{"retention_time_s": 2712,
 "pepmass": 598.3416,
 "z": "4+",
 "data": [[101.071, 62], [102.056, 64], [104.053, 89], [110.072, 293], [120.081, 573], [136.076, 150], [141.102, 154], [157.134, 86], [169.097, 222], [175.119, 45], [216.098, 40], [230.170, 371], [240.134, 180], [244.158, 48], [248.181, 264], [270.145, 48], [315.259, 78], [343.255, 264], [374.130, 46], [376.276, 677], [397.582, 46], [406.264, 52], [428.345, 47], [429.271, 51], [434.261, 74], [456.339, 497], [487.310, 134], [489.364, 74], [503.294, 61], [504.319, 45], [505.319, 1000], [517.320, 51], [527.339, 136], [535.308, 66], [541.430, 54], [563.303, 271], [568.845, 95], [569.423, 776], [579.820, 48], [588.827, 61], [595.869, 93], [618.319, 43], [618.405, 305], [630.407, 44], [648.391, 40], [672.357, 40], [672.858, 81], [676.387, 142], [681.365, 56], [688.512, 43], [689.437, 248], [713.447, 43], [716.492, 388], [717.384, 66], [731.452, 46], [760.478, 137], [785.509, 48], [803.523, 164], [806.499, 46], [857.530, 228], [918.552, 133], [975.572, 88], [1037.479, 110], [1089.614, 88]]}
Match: [TMT6plex]-LLLFSDGNSQGATPAAIEK[TMT6plex]
Probability: 99%
Other candidates: none close
Theoretical neutral mass: 2389.3259 Da
Mass error: +4.8 ppm
Bonds covered: 14 of 18
Source protein: Collagen alpha-1(VI) chain (COL6A1, P12109)
Species: Homo sapiens
Order not shown by the fragments: S9-T13
Fragment annotation:
- y1, 376.276
- y2, 505.319
- y3, 618.405
- y4, 689.437
- y5, 760.478
- y6, 857.530
- y6 2+, 429.271
- b1, 343.255
- b2, 456.339
- b3, 569.423
- b4, 716.492
- b5, 803.523
- b6, 918.552
- b7, 975.572
- b8, 1089.614
- y2-H2O, 487.310
- y2-H2O 2+, 244.158
- y9-NH3 2+, 535.308
- b5-H2O, 785.509
- a1, 315.259
- a2, 428.345
- a3, 541.430
- internal PA-CO, 141.102
- internal PA, 169.097
- internal SQ, 216.098
- internal PAA, 240.134
- internal ATP, 270.145
- internal SDGN, 374.130
- Imm-Q, 101.071
- Imm-E, 102.056
- Imm-F, 120.081
- cleaved tag, 230.170
Another precursor seems to contribute: [TMT6plex]-VTSLTAC[Carbamidomethyl]LVDQSLR/3 at m/z 598.00, with y1 175.119, y4 503.294, b3 517.320, y5 618.319, b4 630.407, b5 731.452

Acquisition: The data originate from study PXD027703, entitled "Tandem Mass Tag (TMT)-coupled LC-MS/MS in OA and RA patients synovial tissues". Origin (species): Homo sapiens. Peptides were produced with trypsin as the protease. Spectra were recorded on Q Exactive using HCD fragmentation.